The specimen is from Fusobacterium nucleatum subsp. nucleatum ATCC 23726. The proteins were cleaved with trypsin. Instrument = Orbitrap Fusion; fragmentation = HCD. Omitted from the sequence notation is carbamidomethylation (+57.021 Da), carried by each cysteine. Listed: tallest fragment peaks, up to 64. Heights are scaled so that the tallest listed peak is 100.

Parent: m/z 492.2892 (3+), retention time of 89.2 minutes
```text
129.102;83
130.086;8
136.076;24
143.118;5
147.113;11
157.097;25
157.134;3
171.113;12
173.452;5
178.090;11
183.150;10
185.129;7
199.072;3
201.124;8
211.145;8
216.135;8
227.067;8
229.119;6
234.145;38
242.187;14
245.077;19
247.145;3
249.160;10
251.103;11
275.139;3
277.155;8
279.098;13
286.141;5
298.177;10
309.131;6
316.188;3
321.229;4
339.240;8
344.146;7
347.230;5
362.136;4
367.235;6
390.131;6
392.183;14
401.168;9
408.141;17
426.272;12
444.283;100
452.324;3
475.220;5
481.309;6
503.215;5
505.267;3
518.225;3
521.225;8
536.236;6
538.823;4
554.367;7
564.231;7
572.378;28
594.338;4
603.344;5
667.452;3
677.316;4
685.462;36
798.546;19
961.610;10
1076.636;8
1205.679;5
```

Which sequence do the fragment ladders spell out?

The uncharged mass of the precursor at m/z 492.2892 (3+) is 1473.846 Da.

Series: y; read from: C-terminus; start: water plus a proton (19.018):
y1 147.113: +128.095 = K
y2 234.145: +87.032 = S
y3 347.230: +113.085 = L/I
y4 444.283: +97.053 = P
y5 572.378: +128.095 = K
y6 685.462: +113.084 = L/I
y7 798.546: +113.084 = L/I
y8 961.610: +163.064 = Y
y9 1076.636: +115.026 = D
y10 1205.679: +129.043 = E
Whole peptide (MH+) minus the last y ion: 269.17 = a gap consistent with L/I + R

Starting from a proton (1.007), the b series reads from the N-terminus:
b2 171.113: +170.106 = a gap consistent with A + V, or G + L/I
b ion 677.316: +506.203 = a gap that this step does not resolve

b 171.113 plus y 1205.679 differs from the neutral mass plus two protons by 99.07 = V

These singly charged ions give only part of the sequence: [170.106]VEDYLLKPLSK. Each L may be isoleucine.

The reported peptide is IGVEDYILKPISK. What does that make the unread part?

The gap of 170.106 is IG, calculated 170.106.
Whole peptide: calculated 1473.844 Da, measured 1473.846.

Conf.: near certain
Assigned peaks:
* 444.283 = y4
* 129.102 = y1-H2O
* 234.145 = y2
* 685.462 = y6
* 572.378 = y5
* 157.097 = internal-GV
* 136.076 = imm. Y
* 245.077 = internal-ED
* 798.546 = y7
* 408.141 = internal-EDY
* 392.183 = internal-DYI
* 242.187 = a3
* 279.098 = internal-DY
* 426.272 = y4-H2O
* 171.113 = b2
* 147.113 = y1
* 251.103 = internal-DY-CO
* 961.610 = y8
* 183.150 = internal-PI-CO
* 298.177 = internal-PIS
* 249.160 = internal-YI-CO
* 401.168 = internal-GVED
* 201.124 = internal-IS
* 1076.636 = y9
* 216.135 = y2-H2O
* 227.067 = internal-ED-H2O
* 130.086 = y1-NH3
* 339.240 = internal-LKP
* 521.225 = internal-EDYI
* 277.155 = internal-YI
* 211.145 = internal-PI
* 344.146 = internal-VED
* 554.367 = y5-H2O
* 481.309 = y8++
* 390.131 = internal-EDY-H2O
* 229.119 = internal-VE
* 1205.679 = y10
* 286.141 = internal-GVE
* 143.118 = a2
* 347.230 = y3
* 603.344 = y10++
* 538.823 = y9++
* 677.316 = b6
* 594.338 = y10-H2O++
* 667.452 = y6-H2O
* 505.267 = internal-DYIL
* 452.324 = internal-ILKP